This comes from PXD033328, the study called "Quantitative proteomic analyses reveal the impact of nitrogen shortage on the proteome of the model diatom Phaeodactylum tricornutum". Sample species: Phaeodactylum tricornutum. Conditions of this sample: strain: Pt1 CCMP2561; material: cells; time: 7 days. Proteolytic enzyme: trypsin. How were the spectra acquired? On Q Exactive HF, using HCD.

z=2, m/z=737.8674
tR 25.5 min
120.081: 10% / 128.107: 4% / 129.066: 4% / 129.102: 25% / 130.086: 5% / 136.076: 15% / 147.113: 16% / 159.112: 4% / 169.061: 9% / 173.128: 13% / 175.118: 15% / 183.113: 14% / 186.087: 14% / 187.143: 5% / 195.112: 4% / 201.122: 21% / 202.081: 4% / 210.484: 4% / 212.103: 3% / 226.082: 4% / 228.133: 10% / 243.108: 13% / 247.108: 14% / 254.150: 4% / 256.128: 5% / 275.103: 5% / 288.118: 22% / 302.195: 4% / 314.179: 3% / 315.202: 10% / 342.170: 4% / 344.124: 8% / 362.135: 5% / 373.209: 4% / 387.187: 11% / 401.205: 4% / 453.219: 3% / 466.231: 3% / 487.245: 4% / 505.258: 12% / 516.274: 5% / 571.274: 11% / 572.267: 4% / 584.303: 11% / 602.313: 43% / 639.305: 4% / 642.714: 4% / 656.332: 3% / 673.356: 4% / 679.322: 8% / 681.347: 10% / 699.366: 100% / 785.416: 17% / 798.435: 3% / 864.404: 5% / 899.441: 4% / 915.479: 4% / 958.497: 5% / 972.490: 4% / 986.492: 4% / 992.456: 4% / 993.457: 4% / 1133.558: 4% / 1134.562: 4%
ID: GQGVFSNPTAGGSPAK
ID confidence: 99%
Competing matches: none close
Formula: C63H99N19O22; Calculated mass: 1473.7212 Da; Precursor mass error: -0.6 ppm; Matched intensity: 27%; Backbone bonds with an ion: 8 of 15; Species: Phaeodactylum tricornutum; Order taken from the database: G1-Q2, S6-N7, P8-A10, G11-S13, P14-A15
Peaks accounted for:
147.11 → y1
315.20 → y3
516.27 → y6
785.42 → y9
986.49 → y11
1133.56 → y12
186.09 → b2
243.11 → b3
129.10 → y1-H2O
130.09 → y1-NH3
201.12 → y2-NH3
169.06 → b2-NH3
226.08 → b3-NH3
202.08 → internal-GGS
256.13 → internal-SPA
120.08 → immonium F
1134.56 → y12 M+1
Looks chimeric with: VTADLSSVPPPSSSK [z=2] - b4 387.19, y5 505.26, y6 602.31, y7 699.37, y8 798.44